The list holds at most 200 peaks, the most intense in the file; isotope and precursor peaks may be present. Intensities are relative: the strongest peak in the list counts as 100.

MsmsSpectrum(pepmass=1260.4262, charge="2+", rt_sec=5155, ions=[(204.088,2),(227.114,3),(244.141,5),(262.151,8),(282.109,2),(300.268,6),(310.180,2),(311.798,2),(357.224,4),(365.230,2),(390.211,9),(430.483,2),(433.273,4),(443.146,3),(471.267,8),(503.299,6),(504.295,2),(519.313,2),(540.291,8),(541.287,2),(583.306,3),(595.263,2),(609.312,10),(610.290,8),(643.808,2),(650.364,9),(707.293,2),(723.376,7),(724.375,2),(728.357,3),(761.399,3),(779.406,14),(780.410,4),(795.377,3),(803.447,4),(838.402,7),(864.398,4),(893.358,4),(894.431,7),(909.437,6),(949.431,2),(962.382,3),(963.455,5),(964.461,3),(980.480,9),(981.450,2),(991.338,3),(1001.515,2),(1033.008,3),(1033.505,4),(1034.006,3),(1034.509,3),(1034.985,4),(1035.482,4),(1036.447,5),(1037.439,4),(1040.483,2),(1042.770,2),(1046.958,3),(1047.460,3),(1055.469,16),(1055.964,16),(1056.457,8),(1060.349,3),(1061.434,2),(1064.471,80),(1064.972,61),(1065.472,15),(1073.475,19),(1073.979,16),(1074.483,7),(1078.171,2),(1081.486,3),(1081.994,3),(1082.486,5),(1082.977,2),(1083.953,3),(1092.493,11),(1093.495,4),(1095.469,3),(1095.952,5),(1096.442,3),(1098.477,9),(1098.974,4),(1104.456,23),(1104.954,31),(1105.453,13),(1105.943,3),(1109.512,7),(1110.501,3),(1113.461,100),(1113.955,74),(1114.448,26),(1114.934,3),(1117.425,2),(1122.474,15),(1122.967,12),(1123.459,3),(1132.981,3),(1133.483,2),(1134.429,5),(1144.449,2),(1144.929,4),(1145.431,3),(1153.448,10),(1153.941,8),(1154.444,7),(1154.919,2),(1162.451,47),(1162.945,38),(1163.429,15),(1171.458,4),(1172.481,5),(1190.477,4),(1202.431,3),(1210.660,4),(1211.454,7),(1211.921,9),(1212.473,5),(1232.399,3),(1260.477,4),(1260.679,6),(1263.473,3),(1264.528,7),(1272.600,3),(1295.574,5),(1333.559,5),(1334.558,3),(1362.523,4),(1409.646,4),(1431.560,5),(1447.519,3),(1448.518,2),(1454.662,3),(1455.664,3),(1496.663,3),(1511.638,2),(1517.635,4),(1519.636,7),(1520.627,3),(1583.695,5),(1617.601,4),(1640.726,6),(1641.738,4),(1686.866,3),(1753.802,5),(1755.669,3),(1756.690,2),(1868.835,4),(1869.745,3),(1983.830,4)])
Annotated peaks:
262.151 → y2
390.211 → y3
503.299 → y4
650.364 → y5
779.406 → y6
894.431 → y7
1061.434 → y8
1190.477 → y9
1362.523 → y11
244.141 → b2
357.224 → b3
471.267 → b4
991.338 → b8
761.399 → y6-18
963.455 → y8-98
1092.493 → y9-98
1431.560 → y12-98
1617.601 → y14-98
227.114 → b2-17
540.291 → b5-98
707.293 → b6-98
893.358 → b8-98
1060.349 → b9-98
1232.399 → b11-98
780.410 → y6 13C
964.461 → y8-98 13C
1093.495 → y9-98 13C
Candidate sequences:
#1 SRINS[Phospho]S[Phospho]GES[Phospho]GDES[Phospho]DEFLQSR - 0.99
Formula: C87H142N28O51P4
Calculated mass: 2518.8329 Da
Precursor mass error: +2.0 ppm
Backbone bonds with an ion: 13 of 19

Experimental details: The sample was prepared from Homo sapiens. Conditions of this sample: strain: Jurkat (CD22BBz CAR clone) co-incubated with NALM6; material: cells; time: 15 min co-incubation; extract: phosphopeptides (TiO2 and Fe-NTA enrichment); fraction: high pH fraction 5. The digesting enzyme was trypsin. Spectra were acquired by HCD fragmentation; the instrument was Q Exactive HF-X.